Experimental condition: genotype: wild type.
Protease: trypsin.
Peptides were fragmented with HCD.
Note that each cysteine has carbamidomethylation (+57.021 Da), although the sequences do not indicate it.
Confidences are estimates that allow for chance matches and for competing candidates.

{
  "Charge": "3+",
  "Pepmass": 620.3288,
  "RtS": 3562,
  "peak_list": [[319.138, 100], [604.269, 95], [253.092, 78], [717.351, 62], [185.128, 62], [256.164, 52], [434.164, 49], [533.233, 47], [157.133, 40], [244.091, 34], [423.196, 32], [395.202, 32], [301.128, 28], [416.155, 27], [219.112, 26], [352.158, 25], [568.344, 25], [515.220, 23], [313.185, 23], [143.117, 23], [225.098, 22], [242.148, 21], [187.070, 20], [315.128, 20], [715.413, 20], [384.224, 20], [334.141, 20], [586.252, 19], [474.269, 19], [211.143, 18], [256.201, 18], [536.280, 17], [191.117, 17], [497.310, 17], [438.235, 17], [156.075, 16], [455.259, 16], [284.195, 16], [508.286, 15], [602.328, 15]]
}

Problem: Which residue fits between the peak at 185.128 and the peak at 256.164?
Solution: The step is 71.036; alanine (A) has residue mass 71.037 and matches it.

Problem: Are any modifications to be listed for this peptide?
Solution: No, none.

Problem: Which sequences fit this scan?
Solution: IAALQAFADQLIAVDHY
Estimated confidence: almost certain, 99%

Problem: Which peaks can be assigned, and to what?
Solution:
319.138	y2+
604.269	y5+
253.092	int(DH)
717.351	y6+
185.128	b2+
256.164	b3+
434.164	y3+
533.233	y4+
157.133	a2+
244.091	int(DQ)
423.196	int(AVDH)
301.128	y2-H2O+
416.155	y3-H2O+
219.112	int(AF)
352.158	int(VDH)
568.344	b6+
515.220	y4-H2O+
313.185	int(ALQ)
225.098	int(DH-CO)
242.148	int(LQ)
187.070	int(AD)
315.128	int(ADQ)
715.413	b7+
384.224	int(AALQ)
191.117	int(AF-CO)
497.310	b5+
284.195	int(IAV)

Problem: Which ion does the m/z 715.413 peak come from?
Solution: The peak at m/z 715.413 is b7+: the first 7 residues (IAALQAF), charge 1+.

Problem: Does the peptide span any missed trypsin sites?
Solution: No missed sites.